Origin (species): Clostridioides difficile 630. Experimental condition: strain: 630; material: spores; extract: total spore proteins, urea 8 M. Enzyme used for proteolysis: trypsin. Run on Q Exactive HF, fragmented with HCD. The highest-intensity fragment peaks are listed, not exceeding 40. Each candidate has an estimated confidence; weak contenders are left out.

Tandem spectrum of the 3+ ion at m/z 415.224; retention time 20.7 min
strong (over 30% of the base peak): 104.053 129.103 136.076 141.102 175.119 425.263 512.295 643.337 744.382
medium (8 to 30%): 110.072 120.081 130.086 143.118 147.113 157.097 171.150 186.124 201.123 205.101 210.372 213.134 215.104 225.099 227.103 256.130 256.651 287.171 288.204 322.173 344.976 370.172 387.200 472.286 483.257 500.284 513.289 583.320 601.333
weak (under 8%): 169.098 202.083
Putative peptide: [+57.0215]-KSGGITMSHLR [0.75]; or K[+57.0215]SGGITMSHLR [0.10]
The peaks do not settle the modification site.
Protein: Pyruvate:ferredoxin oxidoreductase (pfo, Q183B6)
Location: 458-468
Fragment ions under the best match:
y1	175.12
y2	288.20
y3	425.26
y3^2	213.13
y4	512.30
y4^2	256.65
y5	643.34
y5^2	322.17
y6	744.38
b1	186.12
b4	387.20
b5	500.28
b6	601.33
b2-NH3	256.13
b4-NH3	370.17
b5-NH3	483.26
b6-H2O	583.32
a5	472.29
internal-SGG	202.08
internal-SH	225.10
imm. M	104.05
imm. H	110.07